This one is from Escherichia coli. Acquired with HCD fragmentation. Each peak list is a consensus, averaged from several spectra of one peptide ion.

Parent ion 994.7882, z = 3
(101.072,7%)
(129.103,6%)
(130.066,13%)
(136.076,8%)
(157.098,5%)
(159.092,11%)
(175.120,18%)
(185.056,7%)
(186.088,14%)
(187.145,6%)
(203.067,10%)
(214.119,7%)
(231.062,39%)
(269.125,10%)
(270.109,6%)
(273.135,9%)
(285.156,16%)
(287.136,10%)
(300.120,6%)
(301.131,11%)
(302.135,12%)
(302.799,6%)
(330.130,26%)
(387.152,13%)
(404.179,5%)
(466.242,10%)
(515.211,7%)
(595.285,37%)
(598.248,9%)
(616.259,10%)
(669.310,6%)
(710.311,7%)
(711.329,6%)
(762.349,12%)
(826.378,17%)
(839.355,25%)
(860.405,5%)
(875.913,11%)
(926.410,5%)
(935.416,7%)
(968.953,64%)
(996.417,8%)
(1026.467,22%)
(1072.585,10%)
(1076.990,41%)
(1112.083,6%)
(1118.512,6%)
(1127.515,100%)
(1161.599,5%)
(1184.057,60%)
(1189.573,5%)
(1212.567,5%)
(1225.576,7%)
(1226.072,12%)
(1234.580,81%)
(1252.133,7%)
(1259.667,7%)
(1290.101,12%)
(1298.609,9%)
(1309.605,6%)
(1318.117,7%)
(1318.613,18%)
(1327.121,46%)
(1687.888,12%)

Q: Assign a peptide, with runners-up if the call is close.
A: DDVGQTLTTDWVQWNRLDEDEQYR [very strong]

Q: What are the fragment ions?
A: 175.120 [y1] | 466.242 [y3] | 595.285 [y4] | 710.311 [y5] | 839.355 [y6] | 669.310 [y10^2+] | 762.349 [y11^2+] | 826.378 [y12^2+] | 875.913 [y13^2+] | 968.953 [y14^2+] | 1026.467 [y15^2+] | 1076.990 [y16^2+] | 1127.515 [y17^2+] | 1184.057 [y18^2+] | 1234.580 [y19^2+] | 1298.609 [y20^2+] | 1327.121 [y21^2+] | 231.062 [b2] | 330.130 [b3] | 387.152 [b4] | 515.211 [b5] | 616.259 [b6] | 1118.512 [y17-H2O^2+] | 1225.576 [y19-H2O^2+] | 1226.072 [y19-NH3^2+] | 1290.101 [y20-NH3^2+] | 1318.117 [y21-H2O^2+] | 1318.613 [y21-NH3^2+] | 598.248 [b6-H2O] | 711.329 [b7-H2O] | 203.067 [a2] | 302.135 [a3] | 129.103 [int. VG-CO] | 157.098 [int. VG] | 186.088 [int. GQ] | 269.125 [int. GQT-H2O] | 273.135 [int. WN-CO] | 285.156 [int. VGQ] | 287.136 [int. GQT] | 301.131 [int. WN] | 101.072 [Imm-Q] | 136.076 [Imm-Y] | 159.092 [Imm-W]

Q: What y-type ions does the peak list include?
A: y1, y3, y4, y5, y6, y10, y11, y12, y13, y14, y15, y16, y17, y18, y19, y20 and y21.

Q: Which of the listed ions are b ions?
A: b2, b3, b4, b5 and b6.

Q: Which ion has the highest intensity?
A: That peak, m/z 1127.515, is y17^2+: the last 17 residues (TTDWVQWNRLDEDEQYR), charge 2+.

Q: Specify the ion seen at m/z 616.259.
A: m/z 616.259 corresponds to b6, i.e. the first 6 residues (DDVGQT), charge 1+.